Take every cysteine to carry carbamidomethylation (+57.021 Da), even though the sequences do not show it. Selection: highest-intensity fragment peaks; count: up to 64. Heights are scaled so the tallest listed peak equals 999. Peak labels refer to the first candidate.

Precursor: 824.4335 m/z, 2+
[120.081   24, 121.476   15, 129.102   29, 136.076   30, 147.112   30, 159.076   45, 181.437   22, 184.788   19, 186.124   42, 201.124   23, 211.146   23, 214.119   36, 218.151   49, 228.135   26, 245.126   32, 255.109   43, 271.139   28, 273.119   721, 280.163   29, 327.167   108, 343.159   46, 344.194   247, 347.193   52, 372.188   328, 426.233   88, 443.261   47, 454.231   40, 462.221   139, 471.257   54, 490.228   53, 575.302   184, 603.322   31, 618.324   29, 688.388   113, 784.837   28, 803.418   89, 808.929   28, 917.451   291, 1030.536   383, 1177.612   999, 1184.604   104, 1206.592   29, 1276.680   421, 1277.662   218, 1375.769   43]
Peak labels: immonium F at 120.081; y(1)-H2O at 129.102; y(1) at 147.112; b(2) at 159.076; int. NV-CO at 186.124; y(2)-NH3 at 201.124; int. NV at 214.119; y(2) at 218.151; int. LN at 228.135; a(3) at 245.126; b(3)-H2O at 255.109; int. GNV at 271.139; b(3) at 273.119; int. LND at 343.159; a(4) at 344.194; y(3) at 347.193; b(4) at 372.188; a(5) at 443.261; b(5)-NH3 at 454.231; y(4) at 462.221; b(5) at 471.257; int. FLND at 490.228; y(5) at 575.302; b(6) at 618.324; y(6) at 688.388; y(7) at 803.418; y(8) at 917.451; y(9) at 1030.536; y(10) at 1177.612; y(11) at 1276.680
Call: TGNVVFLNDILDEAK (high)
Modifications: none | Formula: C73H118N18O25 | Monoisotopic mass: 1646.8516 Da | Matched intensity: 85% | Backbone bonds with an ion: 13 of 14 | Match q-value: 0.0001

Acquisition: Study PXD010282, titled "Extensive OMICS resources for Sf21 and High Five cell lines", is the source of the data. Species in the dataset: Spodoptera frugiperda and Trichoplusia ni. Sample conditions: strain: High Five; material: cells; extract: tryptic peptides, high pH reversed-phase prefractionated; method: MaxQuant Andromeda peak list, HCD FTMS. Digestion: trypsin. Fragment peaks have been charge-reduced to 1+ wherever their charge could be determined.